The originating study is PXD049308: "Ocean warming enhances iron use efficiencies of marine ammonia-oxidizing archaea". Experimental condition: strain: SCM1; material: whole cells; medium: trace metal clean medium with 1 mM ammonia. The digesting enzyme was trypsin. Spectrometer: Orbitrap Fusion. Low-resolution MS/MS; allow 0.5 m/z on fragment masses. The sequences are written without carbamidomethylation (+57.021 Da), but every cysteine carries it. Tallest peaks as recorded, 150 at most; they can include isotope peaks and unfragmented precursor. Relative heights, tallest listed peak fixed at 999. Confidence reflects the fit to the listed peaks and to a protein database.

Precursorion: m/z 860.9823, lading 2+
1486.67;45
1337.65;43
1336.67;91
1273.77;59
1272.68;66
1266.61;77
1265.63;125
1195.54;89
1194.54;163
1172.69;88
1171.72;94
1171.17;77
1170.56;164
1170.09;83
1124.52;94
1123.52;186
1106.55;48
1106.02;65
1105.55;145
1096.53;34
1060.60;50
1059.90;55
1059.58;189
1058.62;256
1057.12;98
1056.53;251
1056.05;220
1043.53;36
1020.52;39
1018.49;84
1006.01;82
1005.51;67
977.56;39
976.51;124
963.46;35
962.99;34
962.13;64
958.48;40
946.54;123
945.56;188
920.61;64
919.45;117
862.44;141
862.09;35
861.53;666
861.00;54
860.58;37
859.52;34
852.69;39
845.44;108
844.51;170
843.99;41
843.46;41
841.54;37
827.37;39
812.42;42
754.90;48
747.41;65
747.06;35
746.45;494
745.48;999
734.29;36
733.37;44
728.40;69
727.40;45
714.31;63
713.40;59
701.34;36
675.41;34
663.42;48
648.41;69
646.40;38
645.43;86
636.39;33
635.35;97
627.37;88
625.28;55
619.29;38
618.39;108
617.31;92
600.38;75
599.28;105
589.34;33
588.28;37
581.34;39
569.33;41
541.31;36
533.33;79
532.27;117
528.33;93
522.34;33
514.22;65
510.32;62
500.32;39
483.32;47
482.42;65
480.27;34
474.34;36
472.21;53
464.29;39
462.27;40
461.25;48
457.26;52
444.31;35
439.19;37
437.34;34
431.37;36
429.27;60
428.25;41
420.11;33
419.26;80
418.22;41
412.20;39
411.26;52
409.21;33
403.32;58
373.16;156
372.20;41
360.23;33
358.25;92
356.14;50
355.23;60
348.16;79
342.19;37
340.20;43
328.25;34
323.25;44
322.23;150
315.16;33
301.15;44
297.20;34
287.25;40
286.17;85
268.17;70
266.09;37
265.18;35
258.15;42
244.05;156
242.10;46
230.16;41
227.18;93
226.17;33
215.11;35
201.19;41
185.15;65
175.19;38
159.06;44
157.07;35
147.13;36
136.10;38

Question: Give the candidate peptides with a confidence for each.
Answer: IATYTIITVPPAGFEK [confident]

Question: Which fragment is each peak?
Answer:
147.13: y1
480.27: y4
648.41: y6
745.48: y7
844.51: y8
945.56: y9
1058.62: y10
1171.72: y11
1272.68: y12
185.15: b2
286.17: b3
663.42: b6
976.51: b9
1170.56: b11
727.40: y7-H2O
728.40: y7-NH3
268.17: b3-H2O
532.27: b5-H2O
645.43: b6-H2O
157.07: a2
522.34: a5
635.35: a6
136.10: immonium Y
746.45: y7 13C
845.44: y8 13C
946.54: y9 13C
977.56: b9 13C
1059.58: y10 13C
1172.69: y11 13C
1273.77: y12 13C

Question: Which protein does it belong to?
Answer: DUF35 domain-containing protein (Nmar_1630, A9A648), residues 61 to 76.